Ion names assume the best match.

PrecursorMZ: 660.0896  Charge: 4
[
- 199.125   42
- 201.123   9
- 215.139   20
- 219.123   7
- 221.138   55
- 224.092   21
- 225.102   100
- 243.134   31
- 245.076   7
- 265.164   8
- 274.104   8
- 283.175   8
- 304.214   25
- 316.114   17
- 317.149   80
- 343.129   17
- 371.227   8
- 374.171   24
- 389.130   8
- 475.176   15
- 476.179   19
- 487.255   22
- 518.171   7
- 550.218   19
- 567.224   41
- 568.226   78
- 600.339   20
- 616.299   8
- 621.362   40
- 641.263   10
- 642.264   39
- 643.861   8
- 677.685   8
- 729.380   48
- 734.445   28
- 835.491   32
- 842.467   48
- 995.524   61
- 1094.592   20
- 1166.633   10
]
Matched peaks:
y(5)	621.362
y(6)	734.445
y(7)	835.491
y(8)	995.524
y(9)	1094.592
b(2)	243.134
b(5)	600.339
b(6)	729.380
b(7)	842.467
a(2)	215.139
internal-SDA	274.104
internal-ADE	316.114
internal-PFE	374.171
internal-SDAD	389.130
internal-ELPF	487.255
Possible peptides:
1. LELPFELISDADEAVC(cam)TLFDVIK [0.90]
PTMs: carbamidomethylation on C16
Chemical formula: C120H189N25O39S
Calculated monoisotopic mass: 2636.3295 Da
Share of listed intensity explained: 40%
Backbone bonds with an ion: 9 of 22
Protein match: thioredoxin-dependent peroxiredoxin (H16_A2269, Q0K9F5)
Protein positions: 84-106
Taxon: Cupriavidus necator
Order taken from the database: L1-E2, L3-F5, I8-A14, F19-K23

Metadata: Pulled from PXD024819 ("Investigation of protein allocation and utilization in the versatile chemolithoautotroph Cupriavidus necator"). Biological source: Cupriavidus necator H16. Enzyme: trypsin. Peptides were fragmented with HCD and the spectra were recorded on Q Exactive HF.